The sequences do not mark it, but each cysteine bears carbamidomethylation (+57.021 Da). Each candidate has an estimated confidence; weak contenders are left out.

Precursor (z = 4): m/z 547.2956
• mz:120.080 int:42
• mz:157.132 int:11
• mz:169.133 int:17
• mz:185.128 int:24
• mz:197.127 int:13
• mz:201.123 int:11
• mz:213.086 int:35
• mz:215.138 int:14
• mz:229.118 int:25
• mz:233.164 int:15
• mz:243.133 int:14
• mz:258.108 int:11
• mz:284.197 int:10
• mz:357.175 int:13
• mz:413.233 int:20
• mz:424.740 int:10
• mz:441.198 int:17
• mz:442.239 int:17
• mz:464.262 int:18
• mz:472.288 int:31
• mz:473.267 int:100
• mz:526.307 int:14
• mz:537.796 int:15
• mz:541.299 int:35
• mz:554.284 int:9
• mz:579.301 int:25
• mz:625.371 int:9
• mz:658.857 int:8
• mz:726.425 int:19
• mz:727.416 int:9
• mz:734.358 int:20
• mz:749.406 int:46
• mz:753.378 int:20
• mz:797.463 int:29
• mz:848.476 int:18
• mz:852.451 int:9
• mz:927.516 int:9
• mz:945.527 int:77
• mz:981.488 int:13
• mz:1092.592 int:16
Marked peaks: [(442.239, "y4"), (579.301, "y5"), (749.406, "y7"), (848.476, "y8"), (424.740, "y8^2"), (945.527, "y9"), (473.267, "y9^2"), (1092.592, "y10"), (185.128, "b2"), (284.197, "b3"), (541.299, "b5"), (753.378, "b7"), (852.451, "b8"), (981.488, "b9"), (927.516, "y9-H2O"), (464.262, "y9-H2O^2"), (537.796, "y10-H2O^2"), (658.857, "y12-H2O^2"), (157.132, "a2"), (169.133, "internal PV-CO"), (197.127, "internal PV"), (201.123, "internal VE-CO"), (213.086, "internal PD"), (215.138, "internal EI-CO"), (229.118, "internal VE"), (243.133, "internal EI"), (258.108, "internal EQ"), (357.175, "internal VEQ"), (441.198, "internal PDVE"), (554.284, "internal PDVEI"), (120.080, "imm. F")]
What it could be:
1. LAVEQPDVEIFPVGIHGTHK [99%]
Mods: none | Chemical formula: C100H156N26O29 | Theoretical neutral mass: 2185.1532 Da | Mass error: +0.1 ppm | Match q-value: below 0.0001 | From protein: Acyltransferase domain-containing protein (TGME49_240860, A0A125YWP9) | Organism: Toxoplasma gondii | Measured neutral mass: 2185.153 Da

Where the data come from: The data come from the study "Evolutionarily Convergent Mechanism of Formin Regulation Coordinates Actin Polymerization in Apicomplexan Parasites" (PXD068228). The biological material was derived from Toxoplasma gondii ME49. Sample details: strain: ME49; extract: in-gel tryptic digest. Protease for the digest: trypsin. MS/MS acquired on Orbitrap Eclipse.